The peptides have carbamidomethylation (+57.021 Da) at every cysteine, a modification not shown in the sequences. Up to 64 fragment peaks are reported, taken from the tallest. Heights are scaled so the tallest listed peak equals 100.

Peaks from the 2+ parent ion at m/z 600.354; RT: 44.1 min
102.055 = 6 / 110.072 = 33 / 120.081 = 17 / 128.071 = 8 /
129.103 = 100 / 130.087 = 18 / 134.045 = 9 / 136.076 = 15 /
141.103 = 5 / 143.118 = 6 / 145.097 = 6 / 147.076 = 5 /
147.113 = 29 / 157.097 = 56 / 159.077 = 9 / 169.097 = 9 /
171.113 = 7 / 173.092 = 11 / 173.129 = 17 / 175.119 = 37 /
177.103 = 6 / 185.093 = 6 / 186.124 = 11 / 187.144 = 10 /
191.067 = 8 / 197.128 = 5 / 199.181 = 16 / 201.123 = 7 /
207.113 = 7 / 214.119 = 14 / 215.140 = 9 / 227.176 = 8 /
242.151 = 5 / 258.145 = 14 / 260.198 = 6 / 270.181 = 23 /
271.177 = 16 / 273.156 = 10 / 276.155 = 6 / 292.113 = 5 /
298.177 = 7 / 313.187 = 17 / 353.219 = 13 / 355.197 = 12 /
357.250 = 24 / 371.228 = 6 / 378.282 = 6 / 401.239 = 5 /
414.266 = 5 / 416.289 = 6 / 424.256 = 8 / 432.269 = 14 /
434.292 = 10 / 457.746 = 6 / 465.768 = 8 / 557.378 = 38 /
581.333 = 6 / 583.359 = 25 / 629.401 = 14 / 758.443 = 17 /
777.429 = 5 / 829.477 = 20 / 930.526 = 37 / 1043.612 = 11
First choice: (carb)-IITAESGKPLK (very high, 99%)
PTMs: carbamylation on the N-terminus
Formula: C53H94N14O17
Calculated mass: 1198.6921 Da
Explained intensity: 50%
Protein match: Succinate-semialdehyde dehydrogenase, mitochondrial (ALDH5A1, P51649)
Residues: 141-151
Measured neutral mass: 1198.693 Da
Order not fixed by the main ion series: S6-K8
Fragment matches:
102.055 = 6 (immonium E) / 110.072 = 33 (unassigned) / 120.081 = 17 (unassigned) / 128.071 = 8 (unassigned) /
129.103 = 100 (a1) / 130.087 = 18 (y1-NH3) / 134.045 = 9 (unassigned) / 136.076 = 15 (unassigned) /
141.103 = 5 (unassigned) / 143.118 = 6 (unassigned) / 145.097 = 6 (internal TA-CO) / 147.076 = 5 (unassigned) /
147.113 = 29 (y1) / 157.097 = 56 (b1) / 159.077 = 9 (unassigned) / 169.097 = 9 (unassigned) /
171.113 = 7 (unassigned) / 173.092 = 11 (internal TA) / 173.129 = 17 (unassigned) / 175.119 = 37 (unassigned) /
177.103 = 6 (unassigned) / 185.093 = 6 (unassigned) / 186.124 = 11 (internal GK) / 187.144 = 10 (internal IT-CO) /
191.067 = 8 (unassigned) / 197.128 = 5 (internal IT-H2O) / 199.181 = 16 (unassigned) / 201.123 = 7 (unassigned) /
207.113 = 7 (unassigned) / 214.119 = 14 (unassigned) / 215.140 = 9 (internal IT) / 227.176 = 8 (unassigned) /
242.151 = 5 (unassigned) / 258.145 = 14 (unassigned) / 260.198 = 6 (y2) / 270.181 = 23 (b2) /
271.177 = 16 (unassigned) / 273.156 = 10 (internal SGK) / 276.155 = 6 (unassigned) / 292.113 = 5 (unassigned) /
298.177 = 7 (unassigned) / 313.187 = 17 (unassigned) / 353.219 = 13 (b3-H2O) / 355.197 = 12 (unassigned) /
357.250 = 24 (y3) / 371.228 = 6 (b3) / 378.282 = 6 (unassigned) / 401.239 = 5 (unassigned) /
414.266 = 5 (unassigned) / 416.289 = 6 (unassigned) / 424.256 = 8 (b4-H2O) / 432.269 = 14 (unassigned) /
434.292 = 10 (unassigned) / 457.746 = 6 (unassigned) / 465.768 = 8 (y9²⁺) / 557.378 = 38 (unassigned) /
581.333 = 6 (unassigned) / 583.359 = 25 (unassigned) / 629.401 = 14 (y6) / 758.443 = 17 (y7) /
777.429 = 5 (unassigned) / 829.477 = 20 (y8) / 930.526 = 37 (y9) / 1043.612 = 11 (y10)

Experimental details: Sample species: Homo sapiens. Conditions of this sample: material: liver tissue; method: LC-MS/MS, Q Exactive HF. Proteolytic enzyme: trypsin. Which fragmentation method? HCD.